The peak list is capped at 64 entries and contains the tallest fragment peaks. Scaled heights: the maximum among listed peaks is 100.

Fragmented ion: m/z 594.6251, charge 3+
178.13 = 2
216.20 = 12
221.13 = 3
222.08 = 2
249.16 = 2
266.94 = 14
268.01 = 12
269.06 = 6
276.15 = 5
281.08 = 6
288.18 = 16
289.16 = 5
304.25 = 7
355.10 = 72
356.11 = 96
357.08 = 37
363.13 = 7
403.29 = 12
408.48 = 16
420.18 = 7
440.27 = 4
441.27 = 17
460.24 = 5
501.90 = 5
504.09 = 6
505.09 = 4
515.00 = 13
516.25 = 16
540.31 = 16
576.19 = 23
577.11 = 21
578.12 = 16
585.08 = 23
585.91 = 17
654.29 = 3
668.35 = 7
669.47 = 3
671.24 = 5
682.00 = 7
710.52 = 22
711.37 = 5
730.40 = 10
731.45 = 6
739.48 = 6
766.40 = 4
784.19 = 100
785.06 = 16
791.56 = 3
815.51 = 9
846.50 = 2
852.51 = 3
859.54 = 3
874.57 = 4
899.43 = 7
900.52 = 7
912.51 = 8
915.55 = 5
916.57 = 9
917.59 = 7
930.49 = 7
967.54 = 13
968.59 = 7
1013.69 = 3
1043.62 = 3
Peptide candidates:
  SKFGGDFLDFQVHER: near certain
Molecular formula: C81H116N22O24
Theoretical neutral mass: 1780.8533 Da
Precursor error: +0.1 ppm
Backbone bonds with an ion: 10 of 14
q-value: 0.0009
Neutral mass: 1780.853 Da
Residues whose order the peaks leave open: S1-K2, G5-F7, E14-R15
Peak assignments: 216.20 is b2, 221.13 is y3++, 304.25 is y2, 403.29 is b4-NH3, 408.48 is y6++, 420.18 is b4, 441.27 is y3, 460.24 is b5-NH3, 540.31 is y4, 668.35 is y5, 669.47 is y5 isotope, 682.00 is y11++, 710.52 is y12++, 739.48 is b7, 784.19 is y13++, 815.51 is y6, 852.51 is b8, 912.51 is y7-H2O, 930.49 is y7, 967.54 is b9, 968.59 is b9 isotope, 1043.62 is y8

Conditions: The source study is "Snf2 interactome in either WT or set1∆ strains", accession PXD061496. The sample under study is from Saccharomyces cerevisiae. Sample details: material: Snf2-GFP affinity purification; extract: GFP nanobody pull-down, in-gel trypsin digest. Digestion protease: trypsin. These spectra were measured on Orbitrap Fusion. Low-resolution MS/MS; allow 0.5 m/z on fragment masses.